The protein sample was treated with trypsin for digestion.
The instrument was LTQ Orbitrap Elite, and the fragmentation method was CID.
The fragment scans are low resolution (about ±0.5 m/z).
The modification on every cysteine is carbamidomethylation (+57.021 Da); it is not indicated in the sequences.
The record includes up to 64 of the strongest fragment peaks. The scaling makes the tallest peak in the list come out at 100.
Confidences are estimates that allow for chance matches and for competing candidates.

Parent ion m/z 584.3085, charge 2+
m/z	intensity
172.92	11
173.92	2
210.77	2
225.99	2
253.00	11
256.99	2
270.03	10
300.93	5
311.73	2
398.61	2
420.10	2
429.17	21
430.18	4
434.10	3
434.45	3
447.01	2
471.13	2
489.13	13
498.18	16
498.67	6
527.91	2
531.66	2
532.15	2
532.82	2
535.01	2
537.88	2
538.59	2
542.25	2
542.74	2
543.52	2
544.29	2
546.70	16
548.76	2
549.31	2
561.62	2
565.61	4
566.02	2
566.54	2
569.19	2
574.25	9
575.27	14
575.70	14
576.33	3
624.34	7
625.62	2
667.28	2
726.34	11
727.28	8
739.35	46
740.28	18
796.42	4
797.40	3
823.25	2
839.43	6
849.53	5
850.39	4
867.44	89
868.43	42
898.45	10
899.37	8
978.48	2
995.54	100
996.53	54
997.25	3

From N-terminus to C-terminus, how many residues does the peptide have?
Residues: 12.

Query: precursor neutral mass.
Multiplying (m/z − 1.00728) by 2 gives a neutral mass of 1166.602 Da.

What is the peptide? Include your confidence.
* IRPAGEDGAKPG	0.99

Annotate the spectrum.
172.92 -> y2+; 253.00 -> b2-NH3+; 270.03 -> b2+; 429.17 -> y5+; 430.18 -> y5+ 13C; 498.18 -> b10++; 544.29 -> y6+; 546.70 -> b11++; 575.27 -> precursor-H2O++; 624.34 -> b6+; 739.35 -> b7+; 740.28 -> b7+ 13C; 796.42 -> b8+; 839.43 -> a9+; 849.53 -> b9-H2O+; 867.44 -> b9+; 868.43 -> b9+ 13C; 898.45 -> y10+; 995.54 -> b10+; 996.53 -> b10+ 13C

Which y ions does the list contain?
y2, y5, y6 and y10.